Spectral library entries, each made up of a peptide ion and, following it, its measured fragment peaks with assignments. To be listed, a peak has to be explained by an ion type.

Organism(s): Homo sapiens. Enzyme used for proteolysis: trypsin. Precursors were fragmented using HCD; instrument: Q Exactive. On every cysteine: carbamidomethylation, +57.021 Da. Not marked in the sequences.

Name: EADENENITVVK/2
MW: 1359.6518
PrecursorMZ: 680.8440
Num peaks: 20
102.06 64 a1
129.10 96 y1-H2O
130.09 40 y1-NH3
147.11 100 y1
173.09 51 a2
183.08 44 b2-H2O
201.09 20 b2
246.18 62 y2
298.11 37 b3-H2O
345.25 27 y3
446.30 56 y4
670.23 13 b6-H2O
672.33 13 parent-NH3^2+
673.44 37 y6
802.48 30 y7
899.48 13 y8-NH3
916.53 44 y8
1028.54 12 y9-NH3
1045.55 13 y9
1160.59 26 y10
Match confidence: 99%

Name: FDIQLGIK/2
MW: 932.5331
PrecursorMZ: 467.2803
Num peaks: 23
84.05 5 imm(Q-NH3)
84.08 5 imm(K-NH3)
86.10 100 imm(L/I)
88.04 2 imm(D)
101.07 3 imm(Q)
120.08 56 imm(F)
129.10 8 y1-H2O
130.09 6 y1-NH3
143.12 8 internal-LG-CO
147.11 13 y1
171.12 3 internal-LG
201.13 16 internal-DI-CO
229.12 11 internal-DI
235.11 7 a2
260.20 4 y2
263.11 7 b2
284.20 2 internal-LGI
317.22 15 y3
357.18 2 internal-DIQ
430.31 18 y4
558.37 4 y5
671.45 12 y6
786.49 10 y7
Match confidence: 99%

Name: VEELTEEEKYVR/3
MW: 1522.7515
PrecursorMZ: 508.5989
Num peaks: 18
136.08 59 imm(Y)
175.12 50 y1
201.13 100 a2
229.12 49 b2
437.25 23 y3
527.27 46 y8^2+
565.35 17 y4
572.29 12 b5
583.82 31 y9^2+
639.33 51 y10-H2O^2+
639.82 19 y10-NH3^2+
648.33 37 y10^2+
694.40 27 y5
703.85 24 y11-H2O^2+
704.35 24 y11-NH3^2+
823.43 38 y6
1053.53 54 y8
1166.60 14 y9
Match confidence: 99%